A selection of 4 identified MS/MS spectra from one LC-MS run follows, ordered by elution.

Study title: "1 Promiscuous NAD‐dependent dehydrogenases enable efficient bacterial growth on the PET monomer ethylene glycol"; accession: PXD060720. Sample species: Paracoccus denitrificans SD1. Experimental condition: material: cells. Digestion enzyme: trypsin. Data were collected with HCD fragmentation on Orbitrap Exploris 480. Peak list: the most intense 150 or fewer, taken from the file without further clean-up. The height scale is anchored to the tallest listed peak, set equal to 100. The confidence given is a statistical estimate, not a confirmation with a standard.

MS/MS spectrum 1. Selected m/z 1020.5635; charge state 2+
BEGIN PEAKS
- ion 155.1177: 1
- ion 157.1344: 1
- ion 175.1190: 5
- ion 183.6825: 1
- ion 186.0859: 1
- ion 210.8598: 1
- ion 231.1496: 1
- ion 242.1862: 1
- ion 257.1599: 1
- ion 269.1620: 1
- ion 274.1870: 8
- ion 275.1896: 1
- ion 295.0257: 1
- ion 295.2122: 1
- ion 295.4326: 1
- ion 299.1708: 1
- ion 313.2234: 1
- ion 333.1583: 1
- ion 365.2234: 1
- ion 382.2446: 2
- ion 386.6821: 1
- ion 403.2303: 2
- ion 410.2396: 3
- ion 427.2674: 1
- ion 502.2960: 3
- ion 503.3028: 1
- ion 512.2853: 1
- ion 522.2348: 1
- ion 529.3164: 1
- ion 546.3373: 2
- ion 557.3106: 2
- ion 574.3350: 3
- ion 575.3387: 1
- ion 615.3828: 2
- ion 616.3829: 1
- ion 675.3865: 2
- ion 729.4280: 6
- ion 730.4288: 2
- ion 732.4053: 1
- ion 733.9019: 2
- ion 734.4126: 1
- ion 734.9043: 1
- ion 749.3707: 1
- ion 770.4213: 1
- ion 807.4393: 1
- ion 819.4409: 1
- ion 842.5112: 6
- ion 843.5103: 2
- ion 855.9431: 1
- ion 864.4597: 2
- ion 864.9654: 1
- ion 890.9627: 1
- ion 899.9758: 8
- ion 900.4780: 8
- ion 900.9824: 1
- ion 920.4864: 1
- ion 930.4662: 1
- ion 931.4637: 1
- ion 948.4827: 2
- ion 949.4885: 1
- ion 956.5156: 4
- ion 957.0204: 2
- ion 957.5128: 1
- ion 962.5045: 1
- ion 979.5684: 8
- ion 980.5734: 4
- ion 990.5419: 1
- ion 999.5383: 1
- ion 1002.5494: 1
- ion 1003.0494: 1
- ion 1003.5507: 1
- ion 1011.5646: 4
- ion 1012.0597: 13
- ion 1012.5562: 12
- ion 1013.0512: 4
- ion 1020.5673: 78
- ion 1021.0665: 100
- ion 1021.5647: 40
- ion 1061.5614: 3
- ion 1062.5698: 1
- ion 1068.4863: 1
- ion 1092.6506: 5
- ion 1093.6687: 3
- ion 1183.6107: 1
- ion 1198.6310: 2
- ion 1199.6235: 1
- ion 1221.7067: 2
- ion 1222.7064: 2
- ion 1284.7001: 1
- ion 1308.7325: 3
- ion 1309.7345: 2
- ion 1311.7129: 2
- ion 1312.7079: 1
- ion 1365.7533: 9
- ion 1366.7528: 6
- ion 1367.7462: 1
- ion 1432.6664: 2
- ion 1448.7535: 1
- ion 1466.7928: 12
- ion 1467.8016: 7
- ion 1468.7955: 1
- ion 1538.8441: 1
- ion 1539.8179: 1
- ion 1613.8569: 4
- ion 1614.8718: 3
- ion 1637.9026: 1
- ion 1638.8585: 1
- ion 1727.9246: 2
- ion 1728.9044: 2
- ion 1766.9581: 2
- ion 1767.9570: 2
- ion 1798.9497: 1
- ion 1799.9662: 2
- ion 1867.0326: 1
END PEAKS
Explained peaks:
m/z 175.1190: y(1)
m/z 186.0859: int. AN
m/z 242.1862: b(2)
m/z 257.1599: y(2)-NH3
m/z 274.1870: y(2)
m/z 275.1896: y(2) 13C
m/z 295.2122: b(3)-H2O
m/z 299.1708: int. LAN
m/z 313.2234: b(3)
m/z 333.1583: int. ANF
m/z 403.2303: y(3)
m/z 410.2396: b(4)-NH3
m/z 427.2674: b(4)
m/z 502.2960: y(4)
m/z 503.3028: y(4) 13C
m/z 546.3373: a(5)
m/z 557.3106: b(5)-NH3
m/z 574.3350: b(5)
m/z 575.3387: b(5) 13C
m/z 615.3828: y(5)
m/z 616.3829: y(5) 13C
m/z 675.3865: b(6)
m/z 729.4280: y(6)
m/z 730.4288: y(6) 13C
m/z 732.4053: b(7)
m/z 733.9019: y(13)^2
m/z 807.4393: y(14)^2
m/z 819.4409: b(8)
m/z 842.5112: y(7)
m/z 843.5103: y(7) 13C
m/z 855.9431: y(15)-NH3^2
m/z 864.4597: y(15)^2
m/z 864.9654: y(15)^2 13C
m/z 890.9627: y(16)-H2O^2
m/z 899.9758: y(16)^2
m/z 900.4780: y(16)^2 13C
m/z 900.9824: y(16)^2 13C2
m/z 920.4864: a(9)
m/z 930.4662: b(9)-H2O
m/z 931.4637: b(9)-H2O 13C
m/z 948.4827: b(9)
m/z 949.4885: b(9) 13C
m/z 956.5156: y(17)^2
m/z 957.0204: y(17)^2 13C
m/z 979.5684: y(8)
m/z 980.5734: y(8) 13C
m/z 1011.5646: precursor-H2O^2
m/z 1012.0597: precursor-NH3^2
m/z 1012.5562: precursor-NH3^2 13C
m/z 1013.0512: precursor-NH3^2 13C2
m/z 1020.5673: precursor^2
m/z 1021.0665: precursor^2 13C
m/z 1021.5647: precursor^2 13C2
m/z 1061.5614: b(10)
m/z 1062.5698: b(10) 13C
m/z 1092.6506: y(9)
m/z 1198.6310: b(11)
m/z 1221.7067: y(10)
m/z 1222.7064: y(10) 13C
m/z 1308.7325: y(11)
m/z 1309.7345: y(11) 13C
m/z 1311.7129: b(12)
m/z 1312.7079: b(12) 13C
m/z 1365.7533: y(12)
m/z 1366.7528: y(12) 13C
m/z 1367.7462: y(12) 13C2
m/z 1466.7928: y(13)
m/z 1467.8016: y(13) 13C
m/z 1468.7955: y(13) 13C2
m/z 1538.8441: b(14)
m/z 1613.8569: y(14)
m/z 1614.8718: y(14) 13C
m/z 1637.9026: b(15)
m/z 1727.9246: y(15)
m/z 1766.9581: b(16)
m/z 1767.9570: b(16) 13C
m/z 1798.9497: y(16)
m/z 1799.9662: y(16) 13C
Peptide candidates:
1. KLANFTGSELHLNIVEVR (almost certain, 99%)
Elemental formula: C91H150N26O27
Matched intensity: 94%
Protein's organism: Paracoccus denitrificans

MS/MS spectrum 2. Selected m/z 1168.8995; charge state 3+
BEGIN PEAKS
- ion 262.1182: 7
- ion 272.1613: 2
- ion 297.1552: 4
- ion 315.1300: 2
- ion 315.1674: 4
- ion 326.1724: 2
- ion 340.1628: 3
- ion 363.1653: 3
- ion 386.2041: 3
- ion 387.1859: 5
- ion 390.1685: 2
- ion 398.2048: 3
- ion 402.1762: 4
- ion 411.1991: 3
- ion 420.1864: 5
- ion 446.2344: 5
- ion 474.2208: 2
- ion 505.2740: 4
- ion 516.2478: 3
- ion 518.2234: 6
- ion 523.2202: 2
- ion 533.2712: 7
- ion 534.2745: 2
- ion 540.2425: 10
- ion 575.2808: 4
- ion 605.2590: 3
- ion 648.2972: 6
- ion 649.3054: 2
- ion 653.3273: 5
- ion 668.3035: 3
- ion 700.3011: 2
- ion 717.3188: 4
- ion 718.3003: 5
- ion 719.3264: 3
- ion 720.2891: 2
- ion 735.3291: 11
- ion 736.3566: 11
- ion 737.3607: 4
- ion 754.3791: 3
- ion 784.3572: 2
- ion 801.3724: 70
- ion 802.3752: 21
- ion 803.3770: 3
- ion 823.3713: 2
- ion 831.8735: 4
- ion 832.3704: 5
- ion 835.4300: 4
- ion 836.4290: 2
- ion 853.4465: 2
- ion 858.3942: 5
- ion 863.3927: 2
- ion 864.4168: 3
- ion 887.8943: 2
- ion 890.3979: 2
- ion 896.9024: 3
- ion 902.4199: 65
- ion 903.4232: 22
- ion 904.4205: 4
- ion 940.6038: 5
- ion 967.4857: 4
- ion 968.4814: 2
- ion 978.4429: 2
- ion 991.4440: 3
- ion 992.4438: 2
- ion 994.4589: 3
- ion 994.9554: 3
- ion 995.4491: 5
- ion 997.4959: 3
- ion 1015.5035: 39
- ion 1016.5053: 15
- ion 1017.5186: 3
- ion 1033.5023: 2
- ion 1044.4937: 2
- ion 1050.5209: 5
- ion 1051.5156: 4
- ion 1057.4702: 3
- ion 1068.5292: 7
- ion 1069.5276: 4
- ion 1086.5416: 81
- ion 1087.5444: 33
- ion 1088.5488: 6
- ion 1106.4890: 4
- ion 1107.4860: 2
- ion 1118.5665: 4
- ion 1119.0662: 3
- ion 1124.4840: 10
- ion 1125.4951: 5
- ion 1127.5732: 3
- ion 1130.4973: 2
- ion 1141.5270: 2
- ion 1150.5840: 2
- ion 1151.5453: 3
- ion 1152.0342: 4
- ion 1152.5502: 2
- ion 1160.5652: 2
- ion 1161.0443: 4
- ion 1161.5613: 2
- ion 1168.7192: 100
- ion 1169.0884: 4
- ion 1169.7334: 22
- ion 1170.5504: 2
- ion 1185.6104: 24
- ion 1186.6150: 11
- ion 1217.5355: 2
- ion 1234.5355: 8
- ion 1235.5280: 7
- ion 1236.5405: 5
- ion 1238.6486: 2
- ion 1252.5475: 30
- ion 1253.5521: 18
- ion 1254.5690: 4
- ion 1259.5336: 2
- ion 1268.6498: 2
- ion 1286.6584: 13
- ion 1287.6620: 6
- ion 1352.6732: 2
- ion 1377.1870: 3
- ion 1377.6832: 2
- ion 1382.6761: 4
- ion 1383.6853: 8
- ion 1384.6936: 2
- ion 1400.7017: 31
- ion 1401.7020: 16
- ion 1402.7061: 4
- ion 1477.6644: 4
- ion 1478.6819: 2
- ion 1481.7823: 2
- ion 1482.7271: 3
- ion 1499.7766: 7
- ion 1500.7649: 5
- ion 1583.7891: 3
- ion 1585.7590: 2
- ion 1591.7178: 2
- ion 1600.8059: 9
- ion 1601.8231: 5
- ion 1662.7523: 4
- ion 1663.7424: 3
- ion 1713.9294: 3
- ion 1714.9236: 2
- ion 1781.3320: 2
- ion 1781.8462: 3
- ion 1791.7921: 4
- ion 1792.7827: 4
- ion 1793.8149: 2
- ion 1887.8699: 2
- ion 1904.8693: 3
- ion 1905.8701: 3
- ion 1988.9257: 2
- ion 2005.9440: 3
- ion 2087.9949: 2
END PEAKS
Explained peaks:
m/z 262.1182: b(2)
m/z 272.1613: int. TGI
m/z 297.1552: int. TVN-H2O
m/z 315.1300: int. NAE
m/z 315.1674: int. TVN
m/z 340.1628: int. PQN
m/z 363.1653: b(3)
m/z 386.2041: int. NTVA
m/z 387.1859: int. TGID
m/z 390.1685: int. PYE
m/z 402.1762: b(4)-H2O
m/z 411.1991: int. PQNA
m/z 420.1864: b(4)
m/z 446.2344: y(4)
m/z 505.2740: a(5)
m/z 516.2478: b(5)-NH3
m/z 518.2234: int. PYEQ
m/z 533.2712: b(5)
m/z 534.2745: b(5) 13C
m/z 540.2425: int. PQNAE
m/z 575.2808: y(5)
m/z 648.2972: b(6)
m/z 649.3054: b(6) 13C
m/z 653.3273: int. PQNAEL
m/z 717.3188: b(7)-H2O
m/z 718.3003: b(7)-NH3
m/z 735.3291: b(7)
m/z 784.3572: y(7)-NH3
m/z 801.3724: y(7)
m/z 802.3752: y(7) 13C
m/z 803.3770: y(7) 13C2
m/z 832.3704: b(8)
m/z 902.4199: y(8)
m/z 903.4232: y(8) 13C
m/z 904.4205: y(8) 13C2
m/z 995.4491: b(9)
m/z 997.4959: y(9)-H2O
m/z 1015.5035: y(9)
m/z 1016.5053: y(9) 13C
m/z 1068.5292: y(10)-H2O
m/z 1069.5276: y(10)-H2O 13C
m/z 1086.5416: y(10)
m/z 1087.5444: y(10) 13C
m/z 1088.5488: y(10) 13C2
m/z 1106.4890: b(10)-H2O
m/z 1107.4860: b(10)-H2O 13C
m/z 1118.5665: y(21)-NH3^2
m/z 1119.0662: y(21)-NH3^2 13C
m/z 1124.4840: b(10)
m/z 1125.4951: b(10) 13C
m/z 1185.6104: y(11)
m/z 1186.6150: y(11) 13C
m/z 1234.5355: b(11)-H2O
m/z 1252.5475: b(11)
m/z 1253.5521: b(11) 13C
m/z 1268.6498: y(12)-H2O
m/z 1286.6584: y(12)
m/z 1287.6620: y(12) 13C
m/z 1382.6761: y(13)-H2O
m/z 1383.6853: y(13)-NH3
m/z 1384.6936: y(13)-NH3 13C
m/z 1400.7017: y(13)
m/z 1401.7020: y(13) 13C
m/z 1402.7061: y(13) 13C2
m/z 1477.6644: b(13)
m/z 1482.7271: y(14)-NH3
m/z 1499.7766: y(14)
m/z 1583.7891: y(15)-NH3
m/z 1591.7178: b(14)
m/z 1600.8059: y(15)
m/z 1662.7523: b(15)
m/z 1663.7424: b(15) 13C
m/z 1791.7921: b(16)
m/z 1792.7827: b(16) 13C
m/z 1904.8693: b(17)
m/z 1905.8701: b(17) 13C
Peptide candidates:
1. NFTGIDSPYEQPQNAELTVNTVALTPEEAAER (almost certain, 99%)
Elemental formula: C151H234N40O56
Matched intensity: 69%
Protein's organism: Paracoccus denitrificans

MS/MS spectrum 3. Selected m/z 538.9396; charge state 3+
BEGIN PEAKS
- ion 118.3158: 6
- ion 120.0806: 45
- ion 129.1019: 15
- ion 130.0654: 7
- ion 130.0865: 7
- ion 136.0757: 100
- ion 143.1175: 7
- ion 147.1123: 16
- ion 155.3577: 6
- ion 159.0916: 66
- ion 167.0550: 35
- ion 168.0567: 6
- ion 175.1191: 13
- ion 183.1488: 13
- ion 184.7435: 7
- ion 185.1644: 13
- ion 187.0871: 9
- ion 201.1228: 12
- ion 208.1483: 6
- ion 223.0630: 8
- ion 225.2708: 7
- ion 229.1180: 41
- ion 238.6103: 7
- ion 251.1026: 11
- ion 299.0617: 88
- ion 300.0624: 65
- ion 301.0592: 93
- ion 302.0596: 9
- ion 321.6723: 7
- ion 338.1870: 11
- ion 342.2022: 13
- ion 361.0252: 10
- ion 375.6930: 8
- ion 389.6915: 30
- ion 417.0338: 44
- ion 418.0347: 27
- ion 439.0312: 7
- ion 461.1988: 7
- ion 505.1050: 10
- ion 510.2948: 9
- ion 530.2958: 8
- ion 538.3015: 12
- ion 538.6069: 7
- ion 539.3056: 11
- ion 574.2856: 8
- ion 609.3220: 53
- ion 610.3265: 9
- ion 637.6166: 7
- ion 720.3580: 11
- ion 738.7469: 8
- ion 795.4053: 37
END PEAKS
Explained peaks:
m/z 129.1019: y(1)-H2O
m/z 130.0865: y(1)-NH3
m/z 136.0757: immonium Y
m/z 147.1123: y(1)
m/z 159.0916: immonium W
m/z 201.1228: a(2)
m/z 229.1180: b(2)
m/z 251.1026: int. SY
m/z 342.2022: b(3)
m/z 389.6915: y(6)-NH3^2
m/z 510.2948: b(5)-H2O
m/z 609.3220: y(5)
m/z 610.3265: y(5) 13C
m/z 795.4053: y(6)
Peptide candidates:
1. VEIVSYEWGEYLK (highly likely, 90%)
Elemental formula: C77H111N15O23
Matched intensity: 39%
Protein's organism: Paracoccus denitrificans

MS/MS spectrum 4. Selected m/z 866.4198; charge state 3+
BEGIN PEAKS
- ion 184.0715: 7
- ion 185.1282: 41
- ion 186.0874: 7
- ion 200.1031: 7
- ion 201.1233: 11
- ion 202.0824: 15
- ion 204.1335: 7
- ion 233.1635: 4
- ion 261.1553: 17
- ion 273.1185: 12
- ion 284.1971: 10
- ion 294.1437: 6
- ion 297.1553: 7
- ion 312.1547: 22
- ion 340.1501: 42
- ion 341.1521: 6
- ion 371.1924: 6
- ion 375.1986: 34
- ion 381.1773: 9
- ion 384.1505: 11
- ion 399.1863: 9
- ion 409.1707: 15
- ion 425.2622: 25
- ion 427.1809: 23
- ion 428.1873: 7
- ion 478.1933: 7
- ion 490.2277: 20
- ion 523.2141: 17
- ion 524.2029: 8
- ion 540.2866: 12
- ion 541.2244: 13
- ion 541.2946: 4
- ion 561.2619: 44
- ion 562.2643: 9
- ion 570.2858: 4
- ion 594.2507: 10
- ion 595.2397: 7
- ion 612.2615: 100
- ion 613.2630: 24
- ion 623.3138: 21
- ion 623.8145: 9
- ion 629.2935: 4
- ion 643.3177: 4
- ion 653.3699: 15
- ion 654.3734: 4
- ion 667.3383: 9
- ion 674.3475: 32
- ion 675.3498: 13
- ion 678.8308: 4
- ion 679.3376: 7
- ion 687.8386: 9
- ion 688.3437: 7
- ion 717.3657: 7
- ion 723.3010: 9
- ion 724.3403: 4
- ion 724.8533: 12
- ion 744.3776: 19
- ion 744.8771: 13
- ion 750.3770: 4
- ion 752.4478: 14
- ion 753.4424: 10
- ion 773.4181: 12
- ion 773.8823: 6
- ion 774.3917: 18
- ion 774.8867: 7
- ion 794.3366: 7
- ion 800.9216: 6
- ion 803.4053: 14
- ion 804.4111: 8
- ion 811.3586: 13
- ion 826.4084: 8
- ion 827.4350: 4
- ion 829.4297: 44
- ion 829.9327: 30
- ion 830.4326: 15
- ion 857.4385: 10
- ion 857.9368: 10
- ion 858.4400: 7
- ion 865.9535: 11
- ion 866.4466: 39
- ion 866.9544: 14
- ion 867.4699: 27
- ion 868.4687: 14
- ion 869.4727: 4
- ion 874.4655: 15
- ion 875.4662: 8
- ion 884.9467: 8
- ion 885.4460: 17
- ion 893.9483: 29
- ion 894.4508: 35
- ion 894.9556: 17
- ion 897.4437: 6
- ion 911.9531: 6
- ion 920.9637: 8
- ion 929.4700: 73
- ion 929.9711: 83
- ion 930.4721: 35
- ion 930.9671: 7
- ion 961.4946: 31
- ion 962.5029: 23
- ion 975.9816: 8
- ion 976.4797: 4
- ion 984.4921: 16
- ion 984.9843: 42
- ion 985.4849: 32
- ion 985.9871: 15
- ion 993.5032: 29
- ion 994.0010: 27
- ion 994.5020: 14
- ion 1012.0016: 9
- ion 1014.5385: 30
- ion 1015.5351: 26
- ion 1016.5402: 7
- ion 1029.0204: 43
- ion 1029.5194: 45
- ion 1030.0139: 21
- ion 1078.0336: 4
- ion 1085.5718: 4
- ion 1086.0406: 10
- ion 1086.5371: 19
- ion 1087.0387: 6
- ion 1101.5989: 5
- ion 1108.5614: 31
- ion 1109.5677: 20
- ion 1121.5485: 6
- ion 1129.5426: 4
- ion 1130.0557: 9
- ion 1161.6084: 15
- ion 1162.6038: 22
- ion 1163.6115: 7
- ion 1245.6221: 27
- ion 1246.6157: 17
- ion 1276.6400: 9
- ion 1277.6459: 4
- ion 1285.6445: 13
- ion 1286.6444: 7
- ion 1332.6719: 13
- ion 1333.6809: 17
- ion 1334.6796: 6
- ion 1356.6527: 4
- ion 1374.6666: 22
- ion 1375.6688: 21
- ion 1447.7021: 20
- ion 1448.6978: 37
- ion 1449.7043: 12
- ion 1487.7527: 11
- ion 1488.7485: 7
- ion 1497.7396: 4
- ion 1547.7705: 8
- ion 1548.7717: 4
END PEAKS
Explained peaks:
m/z 184.0715: int. SN-H2O
m/z 185.1282: int. IA
m/z 186.0874: int. NA
m/z 200.1031: int. AQ
m/z 201.1233: int. LS
m/z 202.0824: int. SN
m/z 204.1335: y(2)
m/z 261.1553: y(3)
m/z 273.1185: int. SNA
m/z 284.1971: int. GLI
m/z 312.1547: a(3)
m/z 340.1501: b(3)
m/z 341.1521: b(3) 13C
m/z 371.1924: int. AEGL
m/z 375.1986: y(4)
m/z 399.1863: a(4)
m/z 409.1707: b(4)-H2O
m/z 427.1809: b(4)
m/z 428.1873: b(4) 13C
m/z 490.2277: y(5)
m/z 523.2141: b(5)-H2O
m/z 524.2029: b(5)-NH3
m/z 541.2244: b(5)
m/z 561.2619: y(6)
m/z 562.2643: y(6) 13C
m/z 594.2507: b(6)-H2O
m/z 595.2397: b(6)-NH3
m/z 612.2615: b(6)
m/z 613.2630: b(6) 13C
m/z 623.3138: y(12)^2
m/z 623.8145: y(12)^2 13C
m/z 674.3475: y(7)
m/z 675.3498: y(7) 13C
m/z 678.8308: y(13)-H2O^2
m/z 687.8386: y(13)^2
m/z 688.3437: y(13)^2 13C
m/z 723.3010: b(7)-NH3
m/z 744.3776: y(14)^2
m/z 744.8771: y(14)^2 13C
m/z 773.4181: y(8)
m/z 794.3366: b(8)-NH3
m/z 800.9216: y(15)^2
m/z 811.3586: b(8)
m/z 829.4297: y(16)^2
m/z 829.9327: y(16)^2 13C
m/z 830.4326: y(16)^2 13C2
m/z 857.4385: y(9)-NH3
m/z 858.4400: y(9)-NH3 13C
m/z 874.4655: y(9)
m/z 875.4662: y(9) 13C
m/z 884.9467: y(17)-H2O^2
m/z 885.4460: y(17)-NH3^2
m/z 893.9483: y(17)^2
m/z 894.4508: y(17)^2 13C
m/z 894.9556: y(17)^2 13C2
m/z 920.9637: y(18)-NH3^2
m/z 929.4700: y(18)^2
m/z 929.9711: y(18)^2 13C
m/z 930.4721: y(18)^2 13C2
m/z 930.9671: y(18)^2 13C3
m/z 961.4946: y(10)
m/z 962.5029: y(10) 13C
m/z 984.4921: y(19)-H2O^2
m/z 984.9843: y(19)-NH3^2
m/z 985.4849: y(19)-NH3^2 13C
m/z 985.9871: y(19)-NH3^2 13C2
m/z 993.5032: y(19)^2
m/z 994.0010: y(19)^2 13C
m/z 994.5020: y(19)^2 13C2
m/z 1029.0204: y(20)^2
m/z 1029.5194: y(20)^2 13C
m/z 1030.0139: y(20)^2 13C2
m/z 1086.0406: y(21)^2
m/z 1086.5371: y(21)^2 13C
m/z 1087.0387: y(21)^2 13C2
m/z 1108.5614: y(11)
m/z 1109.5677: y(11) 13C
m/z 1245.6221: y(12)
m/z 1246.6157: y(12) 13C
m/z 1356.6527: y(13)-H2O
m/z 1374.6666: y(13)
m/z 1375.6688: y(13) 13C
m/z 1487.7527: y(14)
m/z 1488.7485: y(14) 13C
Peptide candidates:
1. (pyro)-QDLSNAQAEGLIEHFSTVIADNGGK (almost certain, 99%)
Elemental formula: C111H173N31O41
Matched intensity: 71%
Protein's organism: Paracoccus denitrificans